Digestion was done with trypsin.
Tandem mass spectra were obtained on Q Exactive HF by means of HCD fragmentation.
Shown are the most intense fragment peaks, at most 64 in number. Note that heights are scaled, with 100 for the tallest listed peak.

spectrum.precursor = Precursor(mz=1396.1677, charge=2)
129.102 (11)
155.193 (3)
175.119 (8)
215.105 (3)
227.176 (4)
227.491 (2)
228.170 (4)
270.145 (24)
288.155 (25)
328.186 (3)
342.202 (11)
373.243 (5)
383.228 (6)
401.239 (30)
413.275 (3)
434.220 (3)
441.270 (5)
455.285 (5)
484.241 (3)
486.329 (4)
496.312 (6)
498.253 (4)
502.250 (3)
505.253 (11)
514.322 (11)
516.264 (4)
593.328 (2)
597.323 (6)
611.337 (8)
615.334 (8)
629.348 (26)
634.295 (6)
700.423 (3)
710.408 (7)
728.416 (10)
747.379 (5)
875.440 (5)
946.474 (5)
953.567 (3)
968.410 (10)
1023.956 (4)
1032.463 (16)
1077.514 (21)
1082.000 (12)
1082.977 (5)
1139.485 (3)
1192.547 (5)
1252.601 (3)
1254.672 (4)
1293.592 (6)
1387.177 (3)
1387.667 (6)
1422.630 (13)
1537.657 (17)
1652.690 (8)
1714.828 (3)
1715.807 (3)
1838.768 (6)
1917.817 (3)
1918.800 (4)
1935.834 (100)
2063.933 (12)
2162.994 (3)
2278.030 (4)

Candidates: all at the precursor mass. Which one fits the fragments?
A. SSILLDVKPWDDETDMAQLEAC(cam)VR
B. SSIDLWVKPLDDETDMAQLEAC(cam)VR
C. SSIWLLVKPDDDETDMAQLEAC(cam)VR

Result: A, SSILLDVKPWDDETDMAQLEAC(cam)VR.

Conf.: firm
Assigned peaks:
1935.834 y16
401.239 b4
629.348 b6
288.155 b3
270.145 b3-H2O
1077.514 y9
1537.657 y13
1032.463 y17 2+
1422.630 y12
2063.933 y17
1082.000 y18 2+
514.322 b5
342.202 int LLD
505.253 y4
968.410 y16 2+
728.416 b7
611.337 b6-H2O
1652.690 y14
175.119 y1
710.408 b7-H2O
383.228 b4-H2O
1838.768 y15
496.312 b5-H2O
1387.667 p-NH3 2+
634.295 y5
1293.592 y11
946.474 y8
455.285 int ILLD
875.440 y7
373.243 a4
747.379 y6
441.270 int LLDV
1192.547 y10
486.329 a5
2278.030 y19
1918.800 y16-NH3
1254.672 b11
228.170 int VK
227.176 int IL
1023.956 y17-NH3 2+
215.105 int DV
434.220 y3
700.423 a7
1387.177 p-H2O 2+
953.567 b9
1917.817 y16-H2O
2162.994 y18
1252.601 y21 2+
1714.828 b15
328.186 int LDV